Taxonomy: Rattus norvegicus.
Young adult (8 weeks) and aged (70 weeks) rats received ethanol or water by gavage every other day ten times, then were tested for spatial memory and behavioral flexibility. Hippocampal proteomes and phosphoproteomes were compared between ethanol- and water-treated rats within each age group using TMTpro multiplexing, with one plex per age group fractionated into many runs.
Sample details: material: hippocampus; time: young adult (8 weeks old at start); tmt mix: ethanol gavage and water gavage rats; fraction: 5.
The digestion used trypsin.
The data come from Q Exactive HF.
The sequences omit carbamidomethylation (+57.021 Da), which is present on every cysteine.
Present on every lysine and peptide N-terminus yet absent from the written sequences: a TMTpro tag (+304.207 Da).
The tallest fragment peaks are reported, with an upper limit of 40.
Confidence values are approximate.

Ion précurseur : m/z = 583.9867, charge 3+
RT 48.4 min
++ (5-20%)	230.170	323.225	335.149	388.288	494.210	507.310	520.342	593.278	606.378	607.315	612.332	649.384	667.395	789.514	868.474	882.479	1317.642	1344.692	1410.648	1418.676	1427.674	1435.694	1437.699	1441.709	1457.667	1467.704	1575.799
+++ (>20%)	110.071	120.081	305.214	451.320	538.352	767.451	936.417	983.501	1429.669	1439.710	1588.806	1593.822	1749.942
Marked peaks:
451.320 → y1 +K
767.451 → y3 +CR
882.479 → y4 +D
1344.692 → y8
507.310 → b2 +TT
606.378 → b3 +V
868.474 → b5 +FD
983.501 → b6 +D
1749.942 → precursor
120.081 → immonium F
305.214 → intact tag
Possible sequences:
1. TTVFDDCRK - 99%
Mass error: +0.4 ppm | Bonds covered: 6 of 8 | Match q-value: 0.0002 | From protein: Syntaxin binding protein 3 (Stxbp3, Q99PV2) | Position in protein: 20-28 | Organism: Rattus norvegicus | Stretches of unproven order: F4-D5, C7-R8